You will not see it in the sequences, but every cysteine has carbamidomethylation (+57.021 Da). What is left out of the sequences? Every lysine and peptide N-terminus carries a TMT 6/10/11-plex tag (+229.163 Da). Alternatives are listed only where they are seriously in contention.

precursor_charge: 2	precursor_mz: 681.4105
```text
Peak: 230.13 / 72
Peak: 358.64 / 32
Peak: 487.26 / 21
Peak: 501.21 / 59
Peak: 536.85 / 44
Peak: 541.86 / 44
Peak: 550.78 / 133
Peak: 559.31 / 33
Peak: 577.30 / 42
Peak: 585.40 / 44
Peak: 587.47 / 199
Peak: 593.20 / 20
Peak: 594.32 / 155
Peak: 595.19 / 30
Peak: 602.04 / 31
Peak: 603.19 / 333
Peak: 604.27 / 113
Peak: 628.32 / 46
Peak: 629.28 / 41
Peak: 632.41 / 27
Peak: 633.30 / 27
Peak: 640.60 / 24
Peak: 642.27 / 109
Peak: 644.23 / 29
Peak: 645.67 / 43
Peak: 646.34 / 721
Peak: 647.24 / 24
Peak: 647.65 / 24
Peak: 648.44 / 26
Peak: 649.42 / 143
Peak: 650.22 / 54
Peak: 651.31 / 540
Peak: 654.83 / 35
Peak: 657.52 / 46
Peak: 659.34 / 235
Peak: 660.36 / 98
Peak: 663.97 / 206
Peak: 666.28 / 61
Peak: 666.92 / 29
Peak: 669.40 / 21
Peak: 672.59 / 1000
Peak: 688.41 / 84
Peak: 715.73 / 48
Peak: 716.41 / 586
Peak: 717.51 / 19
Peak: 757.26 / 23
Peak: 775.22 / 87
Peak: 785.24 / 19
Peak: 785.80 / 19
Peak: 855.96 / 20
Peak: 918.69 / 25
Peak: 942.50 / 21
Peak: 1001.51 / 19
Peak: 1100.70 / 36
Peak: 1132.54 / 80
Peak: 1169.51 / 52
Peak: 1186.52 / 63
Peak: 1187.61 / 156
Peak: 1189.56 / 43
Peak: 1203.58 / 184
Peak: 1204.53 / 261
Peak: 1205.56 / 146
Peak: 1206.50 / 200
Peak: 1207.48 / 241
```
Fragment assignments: y6 (646.34), y7 +E (775.22), b1 +K (587.47), b2 +E (716.41), b5 +PST (1001.51), b6 +V (1100.70), b6²⁺ (550.78), b7 +S (1187.61), b7²⁺ (594.32), y6-H2O (628.32), y7-H2O (757.26), a1 (559.31), a2 (688.41), p-H2O²⁺ (672.59), y6 isotope (647.24), b2 isotope (717.51)
Putative peptide: KEPSTVSR
Est. probability: 99%
Molecular formula: C53[13C]8H106N14[15N]2O18 | Error: -1.1 ppm | Cleavages seen: 5 of 7 | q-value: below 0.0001 | Protein match: Microtubule-associated protein 2 (Map2, P20357) | Organism: Mus musculus

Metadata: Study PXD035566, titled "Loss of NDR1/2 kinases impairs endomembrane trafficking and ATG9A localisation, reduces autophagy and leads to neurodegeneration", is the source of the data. Sample species: Mus musculus. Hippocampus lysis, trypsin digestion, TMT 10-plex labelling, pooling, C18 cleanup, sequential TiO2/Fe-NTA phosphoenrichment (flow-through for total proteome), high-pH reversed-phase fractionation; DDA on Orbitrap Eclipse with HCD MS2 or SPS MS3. Experimental condition: strain: C57BL/6J background; material: hippocampus; time: postnatal day 20; extract: total proteome (phospho-enrichment flow-through), high-pH reversed-phase fraction; tmt mix: 5 control and 5 Ndr1/2 double knockout hippocampi; fraction: high-pH fraction 4. Digest: trypsin. MS instrument: Orbitrap Eclipse | fragmentation: CID. Fragment m/z values are accurate only to about 0.5.